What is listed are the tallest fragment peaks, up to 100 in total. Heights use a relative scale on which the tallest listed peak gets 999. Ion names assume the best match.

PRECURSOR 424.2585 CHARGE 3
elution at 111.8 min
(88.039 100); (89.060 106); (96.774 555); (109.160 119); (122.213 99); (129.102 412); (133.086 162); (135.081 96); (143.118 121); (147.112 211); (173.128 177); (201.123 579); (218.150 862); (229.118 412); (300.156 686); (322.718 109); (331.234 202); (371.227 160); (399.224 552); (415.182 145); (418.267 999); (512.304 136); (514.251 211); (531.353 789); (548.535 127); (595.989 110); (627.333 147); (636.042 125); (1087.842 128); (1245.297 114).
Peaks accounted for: y1+ +K 147.11; y2+ +A 218.15; y3+ +I 331.23; y4+ +S 418.27; y5+ +L 531.35; y6++ +I 322.72; b2+ +LD 229.12; b3+ +A 300.16; b4+ +V 399.22; b5+ +L 512.30; b6+ +D 627.33; y1-H2O+ 129.10; y7-H2O++ 371.23; a2+ 201.12; imm D 88.04
Rank 1: LDAVLDILSIAK
Certainty: weak
Runners-up: LDAVLDIISIAK (weak)
Mass alone cannot separate the I and L versions.
Precursor neutral mass: 1269.754 Da

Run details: Species in the dataset: Escherichia coli and Bacillus subtilis subsp. subtilis 6051-HGW. Sample conditions: strain: ATCC 6051; material: cells; medium: Bacillus minimal medium with glucose; treatment: glucose-2-13C labeling; dose: 0% 13C2 glucose (natural abundance). Enzyme: trypsin. Note that the data were acquired on Q Exactive Plus with HCD fragmentation.